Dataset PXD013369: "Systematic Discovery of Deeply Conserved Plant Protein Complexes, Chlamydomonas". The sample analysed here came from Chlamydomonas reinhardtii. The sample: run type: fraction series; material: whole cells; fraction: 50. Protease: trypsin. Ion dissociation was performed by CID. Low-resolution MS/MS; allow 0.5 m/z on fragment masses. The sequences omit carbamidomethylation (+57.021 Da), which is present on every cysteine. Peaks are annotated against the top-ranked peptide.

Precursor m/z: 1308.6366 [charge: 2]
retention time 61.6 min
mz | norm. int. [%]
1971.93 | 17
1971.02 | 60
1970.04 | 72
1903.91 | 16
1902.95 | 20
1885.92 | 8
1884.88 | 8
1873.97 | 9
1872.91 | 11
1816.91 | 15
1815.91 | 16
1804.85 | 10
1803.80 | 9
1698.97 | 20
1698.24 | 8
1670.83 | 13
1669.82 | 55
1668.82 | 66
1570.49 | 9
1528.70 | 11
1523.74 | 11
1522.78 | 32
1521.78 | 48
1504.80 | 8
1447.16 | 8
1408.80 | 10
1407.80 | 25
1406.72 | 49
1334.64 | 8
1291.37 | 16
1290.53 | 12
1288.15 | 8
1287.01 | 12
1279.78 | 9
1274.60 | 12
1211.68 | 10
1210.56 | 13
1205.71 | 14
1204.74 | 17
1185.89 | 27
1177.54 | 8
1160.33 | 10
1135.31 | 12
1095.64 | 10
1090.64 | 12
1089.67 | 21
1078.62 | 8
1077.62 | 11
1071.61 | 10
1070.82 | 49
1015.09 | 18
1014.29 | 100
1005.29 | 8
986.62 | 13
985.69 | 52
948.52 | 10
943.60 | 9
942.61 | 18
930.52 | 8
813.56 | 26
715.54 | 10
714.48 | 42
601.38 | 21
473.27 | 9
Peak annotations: 473.27 -> y4; 601.38 -> y5; 714.48 -> y6; 813.56 -> y7; 942.61 -> y8; 1089.67 -> y9; 1204.74 -> y10; 1406.72 -> y12; 1521.78 -> y13; 1668.82 -> y14; 1815.91 -> y15; 1872.91 -> y16; 1970.04 -> y17; 985.69 -> y17++; 1014.29 -> y18++; 1070.82 -> y19++; 1135.31 -> y20++; 1185.89 -> y21++; 948.52 -> b9; 1095.64 -> b10; 1210.56 -> b11; 1803.80 -> b16; 1902.95 -> b17; 1504.80 -> y13-NH3; 930.52 -> b9-H2O; 1077.62 -> b10-H2O; 1884.88 -> b17-H2O; 715.54 -> y6 iso1; 943.60 -> y8 iso1; 1090.64 -> y9 iso1; 1205.71 -> y10 iso1; 1211.68 -> b11 iso1; 1407.80 -> y12 iso1; 1522.78 -> y13 iso1; 1669.82 -> y14 iso1; 1804.85 -> b16 iso1; 1816.91 -> y15 iso1; 1873.97 -> y16 iso1; 1885.92 -> b17-H2O iso1; 1903.91 -> b17 iso1; 1971.02 -> y17 iso1
What it could be:
  VFTEIGPGFFDSDDFEVLQQLGR: 0.99
Precursor error: +1.6 ppm
Cleavages seen: 17 of 22
Taxon: Chlamydomonas reinhardtii
Neutral mass: 2615.259 Da